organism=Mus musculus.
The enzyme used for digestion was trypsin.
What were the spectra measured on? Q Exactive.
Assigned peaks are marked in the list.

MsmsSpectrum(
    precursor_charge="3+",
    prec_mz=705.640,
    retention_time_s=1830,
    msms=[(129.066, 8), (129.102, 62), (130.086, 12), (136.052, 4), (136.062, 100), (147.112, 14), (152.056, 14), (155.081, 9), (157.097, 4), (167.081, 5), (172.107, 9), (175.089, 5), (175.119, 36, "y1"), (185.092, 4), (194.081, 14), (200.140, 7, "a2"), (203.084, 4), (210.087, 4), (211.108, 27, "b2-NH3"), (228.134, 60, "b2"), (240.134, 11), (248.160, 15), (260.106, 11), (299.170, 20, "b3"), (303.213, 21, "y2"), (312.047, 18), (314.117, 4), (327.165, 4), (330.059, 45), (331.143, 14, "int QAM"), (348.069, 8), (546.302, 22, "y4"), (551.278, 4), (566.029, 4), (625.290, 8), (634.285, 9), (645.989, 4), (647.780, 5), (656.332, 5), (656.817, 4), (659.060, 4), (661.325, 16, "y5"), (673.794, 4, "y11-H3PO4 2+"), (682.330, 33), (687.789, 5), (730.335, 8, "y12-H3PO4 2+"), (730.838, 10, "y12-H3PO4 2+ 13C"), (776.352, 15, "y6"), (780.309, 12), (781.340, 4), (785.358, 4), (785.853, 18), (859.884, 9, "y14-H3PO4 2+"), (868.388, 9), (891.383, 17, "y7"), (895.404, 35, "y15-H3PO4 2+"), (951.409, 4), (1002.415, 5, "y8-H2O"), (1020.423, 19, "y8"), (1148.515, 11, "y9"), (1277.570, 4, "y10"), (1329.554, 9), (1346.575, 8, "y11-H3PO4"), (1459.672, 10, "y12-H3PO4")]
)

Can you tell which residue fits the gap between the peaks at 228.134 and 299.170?
The difference is 71.036, which corresponds to alanine (A), residue mass 71.037.

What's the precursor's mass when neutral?
Result 2113.898 Da; calc: (m/z − 1.00728) × 3.

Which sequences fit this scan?
VQAMQIS(ph)EKEDDDNEKR
Posterior probability: 0.99

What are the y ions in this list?
y1, y2, y4, y5, y6, y7, y8, y9 and y10.